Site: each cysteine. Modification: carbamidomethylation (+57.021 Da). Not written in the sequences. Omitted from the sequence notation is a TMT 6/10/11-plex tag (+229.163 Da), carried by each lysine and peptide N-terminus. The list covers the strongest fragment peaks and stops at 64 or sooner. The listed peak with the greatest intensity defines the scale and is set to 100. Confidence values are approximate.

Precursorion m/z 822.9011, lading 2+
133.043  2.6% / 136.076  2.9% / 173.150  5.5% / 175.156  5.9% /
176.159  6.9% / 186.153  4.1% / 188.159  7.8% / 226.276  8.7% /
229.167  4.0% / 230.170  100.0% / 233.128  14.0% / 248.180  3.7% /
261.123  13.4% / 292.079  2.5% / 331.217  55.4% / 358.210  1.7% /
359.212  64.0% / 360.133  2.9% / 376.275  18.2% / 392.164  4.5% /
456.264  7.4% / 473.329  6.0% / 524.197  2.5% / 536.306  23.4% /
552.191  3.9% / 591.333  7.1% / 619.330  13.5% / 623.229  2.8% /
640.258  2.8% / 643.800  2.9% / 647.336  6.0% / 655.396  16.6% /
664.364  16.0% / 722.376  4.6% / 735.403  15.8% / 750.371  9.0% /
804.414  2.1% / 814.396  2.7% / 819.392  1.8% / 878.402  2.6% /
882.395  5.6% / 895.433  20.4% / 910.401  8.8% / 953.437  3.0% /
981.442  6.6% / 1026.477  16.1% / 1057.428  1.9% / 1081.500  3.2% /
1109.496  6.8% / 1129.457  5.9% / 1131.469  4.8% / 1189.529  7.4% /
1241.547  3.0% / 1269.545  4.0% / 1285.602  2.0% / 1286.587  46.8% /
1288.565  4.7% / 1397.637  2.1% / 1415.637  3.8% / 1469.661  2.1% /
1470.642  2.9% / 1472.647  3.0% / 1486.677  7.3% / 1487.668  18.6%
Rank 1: EPYMCAQCK
Match confidence: very strong, 99%
Modifications: only the fixed ones
Theoretical neutral mass: 1643.7876 Da
Explained intensity: 77%
Backbone bonds with an ion: 8 of 8
Measured neutral mass: 1643.788 Da
Marked peaks:
y1+ 376.275
y2+ 536.306
y3+ 664.364
y4+ 735.403
y5+ 895.433
y6+ 1026.477
y7+ 1189.529
y8+ 1286.587
y8++ 643.800
b1+ 359.212
b2+ 456.264
b3+ 619.330
b4+ 750.371
b5+ 910.401
b6+ 981.442
b7+ 1109.496
y3-NH3+ 647.336
y5-NH3+ 878.402
a1+ 331.217
a3+ 591.333
a4+ 722.376
a6+ 953.437
a7+ 1081.500
parent-NH3++ 814.396
internal PY-CO 233.128
internal PY 261.123
internal MC 292.079
internal CAQ 360.133
internal PYM 392.164
internal PYMC 552.191
internal PYMCA 623.229
C(cam) immonium 133.043
Y immonium 136.076
intact tag 230.170

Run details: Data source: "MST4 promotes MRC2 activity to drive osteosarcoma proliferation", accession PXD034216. Sample from Homo sapiens. The sample: strain: SaOS-2; material: osteosarcoma cells; tmt mix: MST4 overexpression and empty vector control, three replicates each. Digestion protease: trypsin. Setup: Orbitrap Fusion, HCD.